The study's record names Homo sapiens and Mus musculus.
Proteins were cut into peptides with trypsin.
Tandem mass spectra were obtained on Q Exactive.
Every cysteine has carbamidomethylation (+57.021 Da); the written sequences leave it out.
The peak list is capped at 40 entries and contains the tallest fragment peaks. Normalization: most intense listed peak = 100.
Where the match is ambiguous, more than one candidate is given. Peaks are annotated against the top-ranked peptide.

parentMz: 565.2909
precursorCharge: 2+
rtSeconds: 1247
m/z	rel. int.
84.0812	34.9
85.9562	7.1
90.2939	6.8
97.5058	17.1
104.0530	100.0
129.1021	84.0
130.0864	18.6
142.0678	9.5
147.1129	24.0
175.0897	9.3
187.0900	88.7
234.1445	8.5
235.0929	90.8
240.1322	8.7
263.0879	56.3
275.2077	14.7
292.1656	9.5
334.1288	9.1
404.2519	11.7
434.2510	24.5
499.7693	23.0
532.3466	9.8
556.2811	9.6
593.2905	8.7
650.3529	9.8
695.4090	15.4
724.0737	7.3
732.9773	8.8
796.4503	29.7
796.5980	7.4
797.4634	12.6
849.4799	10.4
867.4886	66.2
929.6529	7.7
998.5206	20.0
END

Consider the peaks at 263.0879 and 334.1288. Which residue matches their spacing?
Gap of 71.0409 observed, consistent with residue mass 71.0371 for alanine (A).

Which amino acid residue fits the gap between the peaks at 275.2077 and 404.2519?
The interval measures 129.0442 and matches glutamate (E), residue mass 129.0426.

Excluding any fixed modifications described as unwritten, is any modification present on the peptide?
No.

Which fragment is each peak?
mz,ion
147.1129,y1
275.2077,y2
404.2519,y3
532.3466,y4
695.4090,y5
796.4503,y6
867.4886,y7
434.2510,y7(2+)
998.5206,y8
499.7693,y8(2+)
263.0879,b2
334.1288,b3
129.1021,y1-H2O
130.0864,y1-NH3
849.4799,y7-H2O
235.0929,a2
556.2811,precursor-H2O(2+)
292.1656,internal YK
84.0812,imm(K-NH3)
104.0530,imm(M)

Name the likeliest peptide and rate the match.
MMATYKEKK
Confidence: 99%

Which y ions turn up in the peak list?
y1, y2, y3, y4, y5, y6, y7 and y8.

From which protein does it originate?
Succinate dehydrogenase [ubiquinone] iron-sulfur subunit, mitochondrial (SDHB, P21912, Homo sapiens), residues 269 to 277.

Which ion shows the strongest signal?
m/z 104.0530 is imm(M): the immonium ion of methionine.

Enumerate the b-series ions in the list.
b2 and b3.